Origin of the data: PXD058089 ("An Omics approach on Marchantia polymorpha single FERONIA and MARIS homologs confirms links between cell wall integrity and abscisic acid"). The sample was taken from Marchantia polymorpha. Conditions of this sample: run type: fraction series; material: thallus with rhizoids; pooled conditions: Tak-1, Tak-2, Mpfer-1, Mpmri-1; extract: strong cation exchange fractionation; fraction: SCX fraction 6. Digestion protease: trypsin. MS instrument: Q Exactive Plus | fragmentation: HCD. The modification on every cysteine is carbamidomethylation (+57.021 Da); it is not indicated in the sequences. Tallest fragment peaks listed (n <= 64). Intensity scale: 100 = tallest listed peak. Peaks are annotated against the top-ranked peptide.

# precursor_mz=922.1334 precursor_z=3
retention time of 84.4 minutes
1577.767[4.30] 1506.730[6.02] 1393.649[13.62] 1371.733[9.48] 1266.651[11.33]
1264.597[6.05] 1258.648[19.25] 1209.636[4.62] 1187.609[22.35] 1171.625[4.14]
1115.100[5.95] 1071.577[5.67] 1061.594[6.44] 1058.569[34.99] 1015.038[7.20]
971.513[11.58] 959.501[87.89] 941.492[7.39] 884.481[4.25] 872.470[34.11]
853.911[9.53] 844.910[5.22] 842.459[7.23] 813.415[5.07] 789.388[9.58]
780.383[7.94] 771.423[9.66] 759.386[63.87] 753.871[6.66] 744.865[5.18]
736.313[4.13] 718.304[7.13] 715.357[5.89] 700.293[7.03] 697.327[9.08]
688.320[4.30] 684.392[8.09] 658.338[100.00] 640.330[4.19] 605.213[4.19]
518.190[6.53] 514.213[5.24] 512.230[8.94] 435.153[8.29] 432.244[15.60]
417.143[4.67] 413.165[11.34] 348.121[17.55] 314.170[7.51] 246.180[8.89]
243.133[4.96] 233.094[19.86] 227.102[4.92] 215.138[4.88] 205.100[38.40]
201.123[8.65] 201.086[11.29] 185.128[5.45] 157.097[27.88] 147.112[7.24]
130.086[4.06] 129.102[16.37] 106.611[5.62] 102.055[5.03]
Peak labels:
ion	m/z
y6	658.338
y9	959.501
y7	759.386
a2	205.100
y10	1058.569
y8	872.470
y11	1187.609
b2	233.094
y12	1258.648
b3	348.121
y1-H2O	129.102
y4	432.244
b13	1393.649
y18^2+	971.513
internal PEGE	413.165
y24^2+	1266.651
internal AE	201.086
b15^2+	789.388
b16^2+	853.911
y13	1371.733
b13^2+	697.327
internal PEGEV	512.230
y2	246.180
internal SL	201.123
b4	435.153
b15-H2O^2+	780.383
internal ELA	314.170
y9-H2O	941.492
y1	147.112
y19^2+	1015.038
b7-H2O	718.304
b14^2+	753.871
b5-H2O	518.190
b12	1264.597
b14	1506.730
y21^2+	1115.100
y20^2+	1071.577
internal LA	185.128
b16-H2O^2+	844.910
b14-H2O^2+	744.865
imm(E)	102.055
internal LE	243.133
internal PE	227.102
internal LT	215.138
b4-H2O	417.143
b13-H2O^2+	688.320
b15	1577.767
y6-H2O	640.330
b7	736.313
y1-NH3	130.086
Best hit: TMDSTSLSAEKLELAEVSLTPEGEVK
Posterior probability: 99%
Modified residues: none | Calculated monoisotopic mass: 2763.3736 Da | Error: +1.7 ppm | Cleavages seen: 19 of 25 | From protein: Proteasome subunit alpha type (AXG93_3163s1050, A0A176VQG1) | Residues: 199-224 | Protein's organism: Marchantia polymorpha | Precursor neutral mass: 2763.378 Da | Order not fixed by the main ion series: T1-M2, A9-L12, P21-E22, G23-E24